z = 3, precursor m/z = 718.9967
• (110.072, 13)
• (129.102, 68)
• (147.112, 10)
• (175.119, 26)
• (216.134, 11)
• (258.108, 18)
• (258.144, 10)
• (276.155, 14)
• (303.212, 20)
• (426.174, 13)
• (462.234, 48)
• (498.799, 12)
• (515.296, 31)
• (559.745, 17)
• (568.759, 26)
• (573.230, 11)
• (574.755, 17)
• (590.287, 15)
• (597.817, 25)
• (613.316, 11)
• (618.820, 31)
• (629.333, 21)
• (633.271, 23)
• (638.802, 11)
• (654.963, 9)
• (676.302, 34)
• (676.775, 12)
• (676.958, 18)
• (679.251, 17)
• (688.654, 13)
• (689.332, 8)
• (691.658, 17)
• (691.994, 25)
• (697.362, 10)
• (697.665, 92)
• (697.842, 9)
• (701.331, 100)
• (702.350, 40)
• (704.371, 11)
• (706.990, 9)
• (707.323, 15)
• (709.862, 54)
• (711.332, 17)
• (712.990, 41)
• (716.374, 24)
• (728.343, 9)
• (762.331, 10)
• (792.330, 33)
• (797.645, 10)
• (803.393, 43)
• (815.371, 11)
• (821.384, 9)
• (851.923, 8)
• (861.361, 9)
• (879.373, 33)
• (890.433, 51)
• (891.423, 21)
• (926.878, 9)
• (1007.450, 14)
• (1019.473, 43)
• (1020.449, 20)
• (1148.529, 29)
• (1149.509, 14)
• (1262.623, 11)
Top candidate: M(ox)MRDELSKEESSSNPDRK (low) or MM(ox)RDELSKEESSSNPDRK (low)
Protein: Tetratricopeptide TPR_2 repeat protein (Amuc_0544, B2UP12)
Fragment assignments for the leading candidate: 129.102 y1-H2O, 147.112 y1, 303.212 y2, 515.296 y4, 559.745 b9-H2O++, 568.759 b9++, 574.755 y10++, 629.333 y5, 633.271 b10++, 638.802 y11++, 679.251 b5, 697.665 precursor-CH4SO+++, 712.990 precursor-H2O+++, 716.374 y6, 792.330 b6, 803.393 y7, 815.371 b7-CH4SO, 861.361 b7-H2O, 879.373 b7, 890.433 y8, 926.878 b16++, 1007.450 b8, 1019.473 y9, 1148.529 y10

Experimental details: The sample was sourced from Akkermansia muciniphila ATCC BAA-835. The sample: strain: MucT (ATCC BAA-835); material: cells; medium: basal medium; treatment: vehicle control; time: 21 h. Cleavage enzyme: trypsin. Acquisition: HCD on Orbitrap Exploris 480.